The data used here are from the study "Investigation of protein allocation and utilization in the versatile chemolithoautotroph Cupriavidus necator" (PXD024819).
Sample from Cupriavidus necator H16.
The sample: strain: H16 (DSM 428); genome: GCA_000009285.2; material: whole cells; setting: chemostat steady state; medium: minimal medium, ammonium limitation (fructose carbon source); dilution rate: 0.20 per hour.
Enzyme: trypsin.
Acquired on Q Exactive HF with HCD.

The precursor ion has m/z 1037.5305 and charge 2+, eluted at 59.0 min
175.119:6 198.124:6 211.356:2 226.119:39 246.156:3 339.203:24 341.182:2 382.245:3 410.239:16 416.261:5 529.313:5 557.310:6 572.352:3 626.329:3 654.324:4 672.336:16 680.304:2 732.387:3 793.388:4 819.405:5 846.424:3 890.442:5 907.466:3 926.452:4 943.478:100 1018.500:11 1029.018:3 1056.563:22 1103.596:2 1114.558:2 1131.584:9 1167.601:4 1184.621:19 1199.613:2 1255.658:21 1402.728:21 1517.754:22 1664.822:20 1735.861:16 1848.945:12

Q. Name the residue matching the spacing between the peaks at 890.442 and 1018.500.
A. Peak-to-peak difference 128.058; matches glutamine (Q), residue mass 128.059.

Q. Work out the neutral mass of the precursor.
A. 2073.046 Da, obtained as 2 × (m/z − 1.00728).

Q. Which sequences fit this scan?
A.
1. PQLAFDFAQIPNC[Carbamidomethyl]GVGLAR (99%)

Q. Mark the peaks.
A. 175.119 is y1, 246.156 is y2, 416.261 is y4, 572.352 is y6, 732.387 is y7, 846.424 is y8, 943.478 is y9, 1056.563 is y10, 1184.621 is y11, 1255.658 is y12, 1402.728 is y13, 1517.754 is y14, 1664.822 is y15, 1735.861 is y16, 1848.945 is y17, 226.119 is b2, 339.203 is b3, 410.239 is b4, 557.310 is b5, 672.336 is b6, 819.405 is b7, 890.442 is b8, 1018.500 is b9, 1131.584 is b10, 926.452 is y9-NH3, 1167.601 is y11-NH3, 654.324 is b6-H2O, 1114.558 is b10-NH3, 198.124 is a2, 382.245 is a4, 529.313 is a5, 1103.596 is a10, 1029.018 is precursor-NH3 2+

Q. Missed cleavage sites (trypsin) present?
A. None present.

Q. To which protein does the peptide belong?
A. Phosphoenolpyruvate synthase (ppsA, Q0KA33), residues 496 to 514.

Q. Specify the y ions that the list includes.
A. y1, y2, y4, y6, y7, y8, y9, y10, y11, y12, y13, y14, y15, y16 and y17.

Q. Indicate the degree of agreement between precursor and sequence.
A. The expected m/z is 1037.5306, making the error -0.1 ppm.